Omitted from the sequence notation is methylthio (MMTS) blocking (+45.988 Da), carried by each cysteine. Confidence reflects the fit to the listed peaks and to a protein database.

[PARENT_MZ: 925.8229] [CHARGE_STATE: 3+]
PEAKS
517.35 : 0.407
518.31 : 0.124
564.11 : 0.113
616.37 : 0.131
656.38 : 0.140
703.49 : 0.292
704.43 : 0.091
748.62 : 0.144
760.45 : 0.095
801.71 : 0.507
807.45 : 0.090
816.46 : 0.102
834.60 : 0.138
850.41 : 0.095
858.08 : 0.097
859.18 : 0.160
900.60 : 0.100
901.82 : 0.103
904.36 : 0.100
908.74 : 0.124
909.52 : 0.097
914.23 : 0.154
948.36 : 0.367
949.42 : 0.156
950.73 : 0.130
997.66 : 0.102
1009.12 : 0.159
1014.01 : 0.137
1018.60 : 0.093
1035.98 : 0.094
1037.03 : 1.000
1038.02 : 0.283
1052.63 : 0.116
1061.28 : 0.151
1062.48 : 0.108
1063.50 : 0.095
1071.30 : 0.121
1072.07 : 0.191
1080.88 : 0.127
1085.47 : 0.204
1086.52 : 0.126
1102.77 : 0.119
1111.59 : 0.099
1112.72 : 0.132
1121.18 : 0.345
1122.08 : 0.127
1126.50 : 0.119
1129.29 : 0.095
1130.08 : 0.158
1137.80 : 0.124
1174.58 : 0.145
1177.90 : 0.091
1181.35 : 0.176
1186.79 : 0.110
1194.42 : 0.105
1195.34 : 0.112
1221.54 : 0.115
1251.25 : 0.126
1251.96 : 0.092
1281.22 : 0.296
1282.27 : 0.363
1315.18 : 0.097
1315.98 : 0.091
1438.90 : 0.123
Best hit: TISISGNPDAVALAQYLINMSVELQK
Reliability: good, 90%
Modified residues: none
Chemical formula: C122H203N31O40S
Monoisotopic mass: 2774.4524 Da
Mass error: -2.0 ppm
Matched intensity: 50%
Bonds covered: 14 of 25
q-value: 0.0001
From protein: K Homology domain-containing protein (BEMITA_LOCUS8351, A0A9P0A9J6)
Position in protein: 387-412
Species: Bemisia tabaci
Precursor neutral mass: 2774.447 Da
Labelled peaks:
- 517.35: y(4)
- 518.31: y(4) M+1
- 616.37: y(5)
- 703.49: y(6)
- 704.43: y(6) M+1
- 801.71: b(16) 2+
- 816.46: y(7)-H2O or y(14)-H2O 2+
- 834.60: y(7)
- 858.08: b(17) 2+
- 948.36: y(8)
- 949.42: y(8) M+1
- 1037.03: b(20) 2+
- 1080.88: b(21) 2+
- 1121.18: b(22)-H2O 2+
- 1126.50: b(12)
- 1130.08: b(22) 2+
- 1137.80: y(21) 2+
- 1174.58: y(10)
- 1181.35: y(22) 2+
- 1251.25: b(24) 2+
- 1281.22: y(24) 2+
- 1315.18: b(25) 2+
- 1438.90: b(15)

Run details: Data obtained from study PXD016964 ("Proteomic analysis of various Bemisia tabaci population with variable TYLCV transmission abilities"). The sample derives from Bemisia tabaci. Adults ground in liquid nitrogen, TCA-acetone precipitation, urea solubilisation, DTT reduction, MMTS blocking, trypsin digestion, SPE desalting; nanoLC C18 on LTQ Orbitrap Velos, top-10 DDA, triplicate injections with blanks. The peptides result from digestion with trypsin. Instrument of acquisition: LTQ Orbitrap Velos. Fragments were measured at unit resolution, so match them within 0.5 m/z.